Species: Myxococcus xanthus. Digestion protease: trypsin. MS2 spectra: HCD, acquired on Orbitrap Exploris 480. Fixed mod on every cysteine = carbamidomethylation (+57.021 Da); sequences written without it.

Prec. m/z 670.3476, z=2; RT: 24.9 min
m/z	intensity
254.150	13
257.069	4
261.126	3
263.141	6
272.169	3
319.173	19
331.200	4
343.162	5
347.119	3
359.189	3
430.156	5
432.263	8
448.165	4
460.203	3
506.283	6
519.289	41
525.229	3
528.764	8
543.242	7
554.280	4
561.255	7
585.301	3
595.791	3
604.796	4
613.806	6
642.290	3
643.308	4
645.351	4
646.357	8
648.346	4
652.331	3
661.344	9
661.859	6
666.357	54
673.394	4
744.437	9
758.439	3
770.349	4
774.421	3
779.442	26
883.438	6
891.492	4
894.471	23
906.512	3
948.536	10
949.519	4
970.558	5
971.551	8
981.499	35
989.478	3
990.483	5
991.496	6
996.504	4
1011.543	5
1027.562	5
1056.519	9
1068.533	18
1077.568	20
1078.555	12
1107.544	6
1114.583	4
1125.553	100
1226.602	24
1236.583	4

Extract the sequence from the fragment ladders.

The precursor appears at m/z 670.3476 with charge 2+; its neutral mass is 1338.681 Da.

For the y series, read from the C-terminus and start from water plus a proton (19.018):
y ion 319.173: +300.155 = a gap, not read here
y ion 519.289: +200.116 = a gap, perhaps L/I + S, or T + V
y ion 666.357: +147.068 = F
y ion 779.442: +113.085 = L/I
y ion 894.471: +115.029 = D
y ion 981.499: +87.028 = S
y ion 1068.533: +87.034 = S
y ion 1125.553: +57.020 = G
y ion 1226.602: +101.049 = T
MH+ - last y ion: 113.09 = L/I

b ladder, starting at 1.007 for a proton, read from the N-terminus:
b ion 359.189: +358.182 = a gap, not read here
b ion 561.255: +202.066 = a gap, perhaps A + M, or D + S

These steps get as far as LTGSSDLF(200.116 Da)(300.155 Da), leaving the gaps open. L stands for leucine or isoleucine, which have the same mass.

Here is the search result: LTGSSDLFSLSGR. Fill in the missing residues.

SL weighs 200.116, for the gap of 200.116.
SGR weighs 300.155, for the gap of 300.155.
The peptide's calculated mass is 1338.678 Da.

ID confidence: 0.99
Fragment annotation: 319.173 = y3; 519.289 = y5; 666.357 = y6; 779.442 = y7; 894.471 = y8; 981.499 = y9; 1068.533 = y10; 1125.553 = y11; 1226.602 = y12; 613.806 = y12²⁺; 359.189 = b4; 561.255 = b6; 648.346 = y6-H2O; 1107.544 = y11-H2O; 554.280 = y11-H2O²⁺; 604.796 = y12-H2O²⁺; 254.150 = b3-H2O; 543.242 = b6-H2O; 331.200 = a4; 661.344 = parent-H2O²⁺; 347.119 = internal GSSD